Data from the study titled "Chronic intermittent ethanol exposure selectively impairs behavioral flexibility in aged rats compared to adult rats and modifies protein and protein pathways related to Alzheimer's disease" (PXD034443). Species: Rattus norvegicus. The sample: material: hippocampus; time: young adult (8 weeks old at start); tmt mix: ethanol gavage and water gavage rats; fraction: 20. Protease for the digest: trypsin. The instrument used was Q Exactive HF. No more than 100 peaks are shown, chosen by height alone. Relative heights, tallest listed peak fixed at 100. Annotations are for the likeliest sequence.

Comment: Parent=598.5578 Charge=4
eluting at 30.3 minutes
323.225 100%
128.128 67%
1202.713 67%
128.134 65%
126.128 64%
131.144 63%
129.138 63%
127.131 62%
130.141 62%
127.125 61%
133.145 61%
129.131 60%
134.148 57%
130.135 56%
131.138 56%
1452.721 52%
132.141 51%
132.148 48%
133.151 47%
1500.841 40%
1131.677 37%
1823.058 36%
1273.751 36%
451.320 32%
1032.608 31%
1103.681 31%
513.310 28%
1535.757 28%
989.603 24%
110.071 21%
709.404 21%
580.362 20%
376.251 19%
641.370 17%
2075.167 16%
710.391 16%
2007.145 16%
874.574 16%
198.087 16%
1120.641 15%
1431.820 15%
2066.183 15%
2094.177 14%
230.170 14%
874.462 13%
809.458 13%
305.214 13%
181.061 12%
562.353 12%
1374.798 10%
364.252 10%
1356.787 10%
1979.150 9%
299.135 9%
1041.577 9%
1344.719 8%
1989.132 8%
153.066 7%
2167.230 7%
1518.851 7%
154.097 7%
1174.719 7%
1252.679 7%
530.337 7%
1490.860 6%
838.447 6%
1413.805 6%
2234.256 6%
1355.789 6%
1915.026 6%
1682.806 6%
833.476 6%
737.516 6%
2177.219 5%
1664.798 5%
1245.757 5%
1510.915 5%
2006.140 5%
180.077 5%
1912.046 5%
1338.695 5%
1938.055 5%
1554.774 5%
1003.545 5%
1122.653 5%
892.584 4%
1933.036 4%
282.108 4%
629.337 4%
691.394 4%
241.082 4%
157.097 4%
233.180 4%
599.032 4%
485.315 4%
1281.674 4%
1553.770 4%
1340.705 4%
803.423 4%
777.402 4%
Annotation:
451.320	y(1)
580.362	y(2)
709.404	y(3)
838.447	y(4)
737.516	b(1)
874.574	b(2)
989.603	b(3)
1120.641	b(4)
1452.721	b(7)
1553.770	b(8)
1682.806	b(9)
562.353	y(2)-H2O
691.394	y(3)-H2O
1535.757	b(8)-H2O
1664.798	b(9)-H2O
110.071	immonium H
305.214	tag ion
126.128	reporter ion
127.125	reporter ion
127.131	reporter ion
128.128	reporter ion
128.134	reporter ion
129.131	reporter ion
129.138	reporter ion
130.135	reporter ion
130.141	reporter ion
131.138	reporter ion
131.144	reporter ion
132.141	reporter ion
132.148	reporter ion
133.145	reporter ion
133.151	reporter ion
134.148	reporter ion
1554.774	b(8) isotope
Matches:
- [TMTpro]-K[TMTpro]HN[Deamidated]MC[Carbamidomethyl]GDTEEEK[TMTpro] (0.99)
Molecular formula: C81[13C]21H166N20[15N]6O34S2 | Theoretical neutral mass: 2390.2028 Da | Error: -0.3 ppm | Matched intensity: 59% | Bond coverage: 9 of 11 | From protein: Glutathione S-transferase Mu 5 (Gstm5, Q9Z1B2) | Position in protein: 87-98 | Taxon: Rattus norvegicus | Precursor neutral mass: 2390.202 Da